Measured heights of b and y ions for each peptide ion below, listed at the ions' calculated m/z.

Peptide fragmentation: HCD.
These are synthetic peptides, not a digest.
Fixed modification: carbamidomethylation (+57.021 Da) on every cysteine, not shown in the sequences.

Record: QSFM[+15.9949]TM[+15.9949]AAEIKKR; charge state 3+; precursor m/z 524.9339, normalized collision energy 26
MZ 175.119 INT 10.0 "y(1)"
MZ 216.098 INT 10.0 "b(2)"
MZ 216.158 INT 2.0 "y(3)(2+)"
MZ 272.700 INT 12.0 "y(4)(2+)"
MZ 303.214 INT 4.0 "y(2)"
MZ 337.221 INT 5.0 "y(5)(2+)"
MZ 363.166 INT 2.0 "b(3)"
MZ 372.740 INT 9.0 "y(6)(2+)"
MZ 408.259 INT 18.0 "y(7)(2+)"
MZ 431.309 INT 8.0 "y(3)"
MZ 481.776 INT 28.0 "y(8)(2+)"
MZ 532.300 INT 100.0 "y(9)(2+)"
MZ 544.393 INT 9.0 "y(4)"
MZ 605.818 INT 42.0 "y(10)(2+)"
MZ 673.436 INT 13.0 "y(5)"
MZ 679.352 INT 32.0 "y(11)(2+)"
MZ 722.868 INT 18.0 "y(12)(2+)"
MZ 744.473 INT 5.0 "y(6)"
MZ 815.510 INT 5.0 "y(7)"

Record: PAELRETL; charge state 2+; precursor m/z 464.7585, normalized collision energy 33
MZ 132.102 INT 3.0 "y(1)"
MZ 169.097 INT 21.0 "b(2)"
MZ 233.150 INT 3.0 "y(2)"
MZ 298.140 INT 6.0 "b(3)"
MZ 348.687 INT 3.0 "b(6)(2+)"
MZ 399.211 INT 5.0 "b(7)(2+)"
MZ 518.293 INT 9.0 "y(4)"
MZ 631.377 INT 31.0 "y(5)"
MZ 696.367 INT 3.0 "b(6)"
MZ 760.420 INT 56.0 "y(6)"
MZ 797.415 INT 3.0 "b(7)"
MZ 831.457 INT 100.0 "y(7)"

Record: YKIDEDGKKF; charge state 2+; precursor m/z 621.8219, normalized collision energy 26
MZ 166.086 INT 5.0 "y(1)"
MZ 292.166 INT 51.0 "b(2)"
MZ 294.181 INT 22.0 "y(2)"
MZ 405.250 INT 21.0 "b(3)"
MZ 479.298 INT 12.0 "y(4)"
MZ 520.277 INT 12.0 "b(4)"
MZ 539.282 INT 66.0 "b(9)(2+)"
MZ 540.290 INT 19.0 "y(9)(2+)"
MZ 594.325 INT 12.0 "y(5)"
MZ 723.367 INT 13.0 "y(6)"
MZ 764.346 INT 16.0 "b(6)"
MZ 838.394 INT 34.0 "y(7)"
MZ 949.463 INT 25.0 "b(8)"
MZ 951.478 INT 100.0 "y(8)"

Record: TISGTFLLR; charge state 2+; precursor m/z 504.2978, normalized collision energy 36
MZ 175.119 INT 12.0 "y(1)"
MZ 215.139 INT 11.0 "b(2)"
MZ 288.203 INT 2.0 "y(2)"
MZ 401.287 INT 3.0 "y(3)"
MZ 548.355 INT 5.0 "y(4)"
MZ 649.403 INT 3.0 "y(5)"
MZ 706.425 INT 11.0 "y(6)"
MZ 793.457 INT 100.0 "y(7)"
MZ 906.541 INT 1.0 "y(8)"

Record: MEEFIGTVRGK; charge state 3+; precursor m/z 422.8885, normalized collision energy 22
MZ 261.090 INT 28.0 "b(2)"
MZ 280.679 INT 3.0 "y(5)(2+)"
MZ 309.190 INT 9.0 "y(6)(2+)"
MZ 360.235 INT 2.0 "y(3)"
MZ 365.732 INT 9.0 "y(7)(2+)"
MZ 390.133 INT 7.0 "b(3)"
MZ 439.266 INT 21.0 "y(8)(2+)"
MZ 459.304 INT 6.0 "y(4)"
MZ 503.788 INT 78.0 "y(9)(2+)"
MZ 537.201 INT 8.0 "b(4)"
MZ 560.352 INT 4.0 "y(5)"
MZ 568.309 INT 100.0 "y(10)(2+)"
MZ 617.373 INT 35.0 "y(6)"
MZ 730.457 INT 9.0 "y(7)"
MZ 877.525 INT 3.0 "y(8)"

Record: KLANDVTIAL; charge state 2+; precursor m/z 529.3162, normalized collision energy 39
MZ 132.102 INT 100.0 "y(1)"
MZ 203.139 INT 79.6 "y(2)"
MZ 242.186 INT 9.2 "b(2)"
MZ 313.223 INT 9.2 "b(3)"
MZ 371.708 INT 10.2 "b(7)(2+)"
MZ 427.266 INT 8.2 "b(4)"
MZ 542.293 INT 56.1 "b(5)"
MZ 641.362 INT 32.7 "b(6)"
MZ 742.409 INT 67.4 "b(7)"
MZ 855.493 INT 23.5 "b(8)"

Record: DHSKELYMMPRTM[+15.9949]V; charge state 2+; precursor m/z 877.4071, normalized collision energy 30
MZ 253.093 INT 100.0 "b(2)"
MZ 340.125 INT 34.0 "b(3)"
MZ 437.209 INT 5.0 "b(7)(2+)"
MZ 468.220 INT 13.0 "b(4)"
MZ 597.263 INT 22.0 "b(5)"
MZ 619.323 INT 32.0 "y(5)"
MZ 707.848 INT 6.0 "y(11)(2+)"
MZ 710.347 INT 27.0 "b(6)"
MZ 750.364 INT 21.0 "y(6)"
MZ 751.364 INT 13.0 "y(12)(2+)"
MZ 819.894 INT 22.0 "y(13)(2+)"
MZ 873.410 INT 12.0 "b(7)"
MZ 881.404 INT 33.0 "y(7)"
MZ 1004.451 INT 8.0 "b(8)"
MZ 1044.468 INT 32.0 "y(8)"
MZ 1135.491 INT 9.0 "b(9)"
MZ 1157.552 INT 33.0 "y(9)"
MZ 1286.594 INT 23.0 "y(10)"
MZ 1414.689 INT 8.0 "y(11)"
MZ 1501.721 INT 6.0 "y(12)"

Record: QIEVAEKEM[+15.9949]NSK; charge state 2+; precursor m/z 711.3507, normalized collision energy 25
MZ 147.113 INT 8.9 "y(1)"
MZ 234.145 INT 11.1 "y(2)"
MZ 242.150 INT 46.7 "b(2)"
MZ 348.188 INT 8.9 "y(3)"
MZ 371.193 INT 46.7 "b(3)"
MZ 470.261 INT 26.7 "b(4)"
MZ 476.724 INT 6.7 "y(8)(2+)"
MZ 495.223 INT 13.3 "y(4)"
MZ 526.258 INT 11.1 "y(9)(2+)"
MZ 541.298 INT 13.3 "b(5)"
MZ 590.779 INT 51.1 "y(10)(2+)"
MZ 624.266 INT 33.3 "y(5)"
MZ 638.298 INT 11.1 "b(11)(2+)"
MZ 647.321 INT 22.2 "y(11)(2+)"
MZ 670.341 INT 100.0 "b(6)"
MZ 752.361 INT 40.0 "y(6)"
MZ 798.436 INT 4.4 "b(7)"
MZ 881.403 INT 40.0 "y(7)"
MZ 927.478 INT 8.9 "b(8)"
MZ 952.440 INT 95.6 "y(8)"
MZ 1051.509 INT 48.9 "y(9)"
MZ 1074.514 INT 4.4 "b(9)"
MZ 1180.551 INT 84.4 "y(10)"
MZ 1188.557 INT 4.4 "b(10)"
MZ 1275.589 INT 6.7 "b(11)"
MZ 1293.635 INT 4.4 "y(11)"